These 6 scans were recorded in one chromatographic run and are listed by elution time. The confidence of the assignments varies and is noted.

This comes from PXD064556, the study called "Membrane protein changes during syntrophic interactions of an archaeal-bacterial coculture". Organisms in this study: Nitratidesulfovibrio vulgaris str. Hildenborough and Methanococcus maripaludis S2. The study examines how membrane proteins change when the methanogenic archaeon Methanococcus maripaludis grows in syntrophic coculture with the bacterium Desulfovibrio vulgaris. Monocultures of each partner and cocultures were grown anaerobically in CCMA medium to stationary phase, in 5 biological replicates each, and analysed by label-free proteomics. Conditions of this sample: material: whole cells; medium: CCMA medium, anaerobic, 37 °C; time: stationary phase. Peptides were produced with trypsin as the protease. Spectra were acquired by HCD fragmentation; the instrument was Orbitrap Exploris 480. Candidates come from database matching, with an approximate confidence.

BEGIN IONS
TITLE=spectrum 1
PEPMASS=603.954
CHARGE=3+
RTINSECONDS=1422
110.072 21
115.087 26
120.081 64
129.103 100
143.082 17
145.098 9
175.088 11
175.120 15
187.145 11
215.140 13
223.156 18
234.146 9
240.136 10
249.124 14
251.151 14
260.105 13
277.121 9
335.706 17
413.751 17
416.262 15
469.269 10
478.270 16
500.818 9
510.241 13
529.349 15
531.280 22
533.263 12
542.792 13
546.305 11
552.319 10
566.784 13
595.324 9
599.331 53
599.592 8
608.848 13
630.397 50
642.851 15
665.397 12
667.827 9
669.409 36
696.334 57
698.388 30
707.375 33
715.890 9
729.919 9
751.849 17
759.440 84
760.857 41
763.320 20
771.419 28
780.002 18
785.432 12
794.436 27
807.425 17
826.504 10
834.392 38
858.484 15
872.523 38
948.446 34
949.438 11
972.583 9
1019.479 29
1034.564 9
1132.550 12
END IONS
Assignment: AAFEGW[Oxidation]LAGKDDAEASR
Estimated confidence: 90%
Mods: oxidation on W6; Calculated monoisotopic mass: 1808.8329 Da; Protein match: Pyruvate:ferredoxin oxidoreductase (poR, Q726T1); Position in protein: 908-924
Annotation: 120.081: immonium F, 696.334: y13++, 760.857: y14++, 834.392: y15++, 948.446: y9, 1019.479: y10, 115.087: a2, 763.320: y7, 751.849: y14-H2O++, 143.082: b2, 175.120: y1, 510.241: y10++, 566.784: y11++, 1132.550: y11, 533.263: y5, 667.827: y12++

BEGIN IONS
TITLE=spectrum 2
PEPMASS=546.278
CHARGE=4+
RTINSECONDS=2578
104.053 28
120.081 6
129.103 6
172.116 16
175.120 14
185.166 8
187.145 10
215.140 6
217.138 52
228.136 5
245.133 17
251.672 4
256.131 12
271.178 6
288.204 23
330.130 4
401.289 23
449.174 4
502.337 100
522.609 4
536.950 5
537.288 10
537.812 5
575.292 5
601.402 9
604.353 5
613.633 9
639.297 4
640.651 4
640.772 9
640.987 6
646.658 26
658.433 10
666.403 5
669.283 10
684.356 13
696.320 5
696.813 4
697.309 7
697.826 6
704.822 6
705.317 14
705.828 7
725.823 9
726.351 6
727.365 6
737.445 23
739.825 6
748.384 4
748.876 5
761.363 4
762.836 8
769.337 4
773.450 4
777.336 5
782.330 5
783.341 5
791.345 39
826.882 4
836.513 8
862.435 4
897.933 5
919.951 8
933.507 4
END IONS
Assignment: MLVDDLGDVVVTNDGVTILR plus a calcium ion in place of two protons (+37.947 Da), site not determined
Estimated confidence: 90%
Annotation: 502.337: y4, 217.138: a2, 104.053: immonium M, 401.289: y3, 288.204: y2, 245.133: b2, 175.120: y1, 187.145: TI-CO internal, 658.433: y6, 601.402: y5, 919.951: y17++, 726.351: b7-H2O, 215.140: TI internal, 271.178: y2-NH3, 862.435: y16++, 773.450: y7, 748.384: y14++, 251.672: y4++, 330.130: VDD internal

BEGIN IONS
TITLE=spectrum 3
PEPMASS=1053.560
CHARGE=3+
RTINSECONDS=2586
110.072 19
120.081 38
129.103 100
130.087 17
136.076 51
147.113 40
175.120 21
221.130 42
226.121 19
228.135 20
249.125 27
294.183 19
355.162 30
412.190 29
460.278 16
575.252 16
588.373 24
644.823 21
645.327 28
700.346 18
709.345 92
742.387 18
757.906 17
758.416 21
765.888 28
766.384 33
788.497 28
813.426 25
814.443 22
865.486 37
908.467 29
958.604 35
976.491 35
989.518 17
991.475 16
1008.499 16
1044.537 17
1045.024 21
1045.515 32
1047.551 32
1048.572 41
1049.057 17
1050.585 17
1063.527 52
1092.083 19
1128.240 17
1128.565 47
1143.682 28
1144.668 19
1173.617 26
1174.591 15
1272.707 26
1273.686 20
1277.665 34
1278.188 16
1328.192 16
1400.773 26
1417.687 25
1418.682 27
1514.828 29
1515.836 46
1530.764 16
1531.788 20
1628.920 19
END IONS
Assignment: LGGIYTHAYSPQEILN[Deamidated]GAENAGLSIKEALK
Estimated confidence: 65%
Alternative assignments: other (confidence 35%)
Annotation: 129.103: y1-H2O, 709.345: b13++, 1063.527: b10, 136.076: immonium Y, 1048.572: y20++, 147.113: y1, 958.604: y9, 976.491: b9, 1277.665: y24++, 766.384: b14++ 13C, 1047.551: parent-H2O+++, 1045.515: b10-H2O, 355.162: PQE internal, 1143.682: y11, 765.888: b14++, 645.327: b12++ 13C, 788.497: y7, 1418.682: b13 13C, 1400.773: y14, 1173.617: y22++, 1272.707: y12, 1417.687: b13, 813.426: b8, 588.373: y5, 644.823: b12++, 758.416: y15++, 228.135: b3, 110.072: immonium H, 1092.083: y21++, 226.121: PQ internal, 700.346: b13-H2O++, 742.387: b7, 130.087: y1-NH3, 460.278: y4, 1530.764: b14, 1328.192: y25++, 1008.499: b19++

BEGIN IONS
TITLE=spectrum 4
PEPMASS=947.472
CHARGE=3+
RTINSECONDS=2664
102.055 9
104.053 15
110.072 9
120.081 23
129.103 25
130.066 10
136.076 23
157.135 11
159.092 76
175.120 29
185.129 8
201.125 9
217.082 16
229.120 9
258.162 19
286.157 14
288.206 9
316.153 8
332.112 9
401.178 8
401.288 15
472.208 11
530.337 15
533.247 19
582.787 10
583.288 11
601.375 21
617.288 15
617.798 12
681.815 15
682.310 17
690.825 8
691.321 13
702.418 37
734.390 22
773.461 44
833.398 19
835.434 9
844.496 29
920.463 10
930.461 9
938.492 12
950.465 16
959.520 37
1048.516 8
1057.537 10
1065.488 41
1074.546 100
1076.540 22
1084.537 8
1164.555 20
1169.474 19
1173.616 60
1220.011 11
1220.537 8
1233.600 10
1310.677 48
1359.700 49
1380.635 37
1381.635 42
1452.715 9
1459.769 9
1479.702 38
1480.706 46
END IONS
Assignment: SVRDYLTDDVSEVWVDDAATAELIR as its M+2 isotope
Estimated confidence: 99%
Mods: none; Calculated monoisotopic mass: 2837.3719 Da; Protein match: Ribonuclease G (DVU_3055, Q726Q1); Position in protein: 227-251
Annotation: 1074.546: y10, 159.092: immonium W, 1173.616: y11, 1359.700: y12, 1480.706: b13 13C, 773.461: y7, 1381.635: b12 13C, 1065.488: b9, 1479.702: b13, 959.520: y9, 1380.635: b12, 702.418: y6, 844.496: y8, 175.120: y1, 136.076: immonium Y, 734.390: b6, 601.375: y5, 1164.555: b10, 533.247: b9++, 258.162: VW-CO internal, 833.398: b14++, 682.310: b12-NH3++, 217.082: TD internal, 950.465: b8, 401.288: y3, 530.337: y4, 617.288: b11-H2O++, 681.815: b12-H2O++, 286.157: VW internal, 691.321: b12++ 13C, 583.288: b10++ 13C, 1057.537: y10-NH3, 582.787: b10++, 201.125: EV-CO internal, 102.055: immonium E, 835.434: b7, 229.120: EV internal, 288.206: y2, 332.112: TDD internal, 316.153: VSE internal, 690.825: b12++

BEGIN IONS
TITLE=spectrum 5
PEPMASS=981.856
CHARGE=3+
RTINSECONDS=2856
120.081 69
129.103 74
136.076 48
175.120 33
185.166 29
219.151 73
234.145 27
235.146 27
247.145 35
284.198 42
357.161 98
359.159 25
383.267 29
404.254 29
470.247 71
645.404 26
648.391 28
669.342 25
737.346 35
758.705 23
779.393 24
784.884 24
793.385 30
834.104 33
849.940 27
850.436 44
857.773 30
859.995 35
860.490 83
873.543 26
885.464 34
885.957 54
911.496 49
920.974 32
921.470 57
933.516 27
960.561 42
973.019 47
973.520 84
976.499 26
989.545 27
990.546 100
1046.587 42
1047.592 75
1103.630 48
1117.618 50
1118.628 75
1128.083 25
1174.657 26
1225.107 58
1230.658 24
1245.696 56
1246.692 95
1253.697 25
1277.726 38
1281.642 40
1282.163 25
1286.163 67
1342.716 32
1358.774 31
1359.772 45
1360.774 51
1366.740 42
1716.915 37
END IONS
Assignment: AVLVLGHMNPDTDSIIAAIGVADLMTKR + a sodium ion in place of a proton (+21.982 Da) (site open)
Estimated confidence: 40%
Alternative assignments: other (confidence 60%)
Annotation: 990.546: y9, 973.520: y9-NH3, 921.470: b18++ 13C, 1245.696: y12, 1360.774: y13 13C2, 1103.630: y10, 1359.772: y13 13C, 850.436: b16++ 13C, 284.198: b3, 885.464: b17++, 175.120: y1, 920.974: b18++, 1358.774: y13, 793.385: b15++, 404.254: y3, 383.267: b4, 648.391: y5, 849.940: b16++, 933.516: y8, 1174.657: y11, 784.884: b15-NH3++

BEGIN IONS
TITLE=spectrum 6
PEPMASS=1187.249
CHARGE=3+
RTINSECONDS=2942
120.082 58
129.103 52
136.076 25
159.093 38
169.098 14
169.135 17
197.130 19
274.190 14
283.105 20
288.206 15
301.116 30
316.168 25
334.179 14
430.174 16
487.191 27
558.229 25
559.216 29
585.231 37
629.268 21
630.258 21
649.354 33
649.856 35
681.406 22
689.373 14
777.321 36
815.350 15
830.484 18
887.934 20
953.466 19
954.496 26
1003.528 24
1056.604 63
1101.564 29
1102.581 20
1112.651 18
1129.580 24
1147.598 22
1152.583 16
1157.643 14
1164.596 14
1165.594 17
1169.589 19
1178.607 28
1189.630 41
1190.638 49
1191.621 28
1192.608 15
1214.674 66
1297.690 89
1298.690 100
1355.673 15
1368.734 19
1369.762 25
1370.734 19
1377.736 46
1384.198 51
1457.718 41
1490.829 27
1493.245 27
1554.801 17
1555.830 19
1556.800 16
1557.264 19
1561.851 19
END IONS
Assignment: none found